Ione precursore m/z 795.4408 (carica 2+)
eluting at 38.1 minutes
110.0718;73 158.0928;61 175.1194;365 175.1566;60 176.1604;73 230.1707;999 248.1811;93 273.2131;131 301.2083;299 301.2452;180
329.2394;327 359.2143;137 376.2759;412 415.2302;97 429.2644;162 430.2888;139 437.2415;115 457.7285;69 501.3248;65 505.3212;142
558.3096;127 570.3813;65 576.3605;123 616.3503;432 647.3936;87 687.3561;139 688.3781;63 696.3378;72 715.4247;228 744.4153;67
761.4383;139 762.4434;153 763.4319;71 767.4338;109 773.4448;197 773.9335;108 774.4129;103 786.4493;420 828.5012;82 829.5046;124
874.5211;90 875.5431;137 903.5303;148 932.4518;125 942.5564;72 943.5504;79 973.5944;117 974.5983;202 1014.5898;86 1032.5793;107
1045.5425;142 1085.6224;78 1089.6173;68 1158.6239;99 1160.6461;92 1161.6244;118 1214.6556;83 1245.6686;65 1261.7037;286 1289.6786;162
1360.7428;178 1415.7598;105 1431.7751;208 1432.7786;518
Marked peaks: 175.1194 y1, 903.5303 y9, 1032.5793 y10, 1161.6244 y11, 1289.6786 y12, 301.2083 b1, 429.2644 b2, 558.3096 b3, 687.3561 b4, 932.4518 b7, 1045.5425 b8, 1158.6239 b9, 1245.6686 b10, 1415.7598 b12, 158.0928 y1-NH3, 415.2302 y4-NH3, 273.2131 a1, 230.1707 tag ion
Top hit: (+229.16)-AQEESTGLLSGLR
How sure: 0.99
Other possibilities: none
Modified residues: a TMT 6/10/11-plex tag on the N-terminus
Chemical formula: C64[13C]4H117N18[15N]O24
Mass error: +3.0 ppm
Explained intensity: 34%
Cleavages seen: 9 of 12
Apparently also in the isolation window: (+229.16)-VTADVINAAEK(+229.16) [z=2] - 376.2759 y1, 430.2888 b2, 501.3248 b3, 505.3212 y2, 576.3605 y3, 616.3503 b4, 647.3936 y4, 715.4247 b5, 761.4383 y5, 828.5012 b6, 874.5211 y6, 973.5944 y7

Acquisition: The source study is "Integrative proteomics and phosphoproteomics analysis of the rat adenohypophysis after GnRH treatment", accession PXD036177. The biological source of the sample is Rattus norvegicus. Protein digestion was performed with trypsin. The measurements used Q Exactive HF as the mass spectrometer and HCD for fragmentation.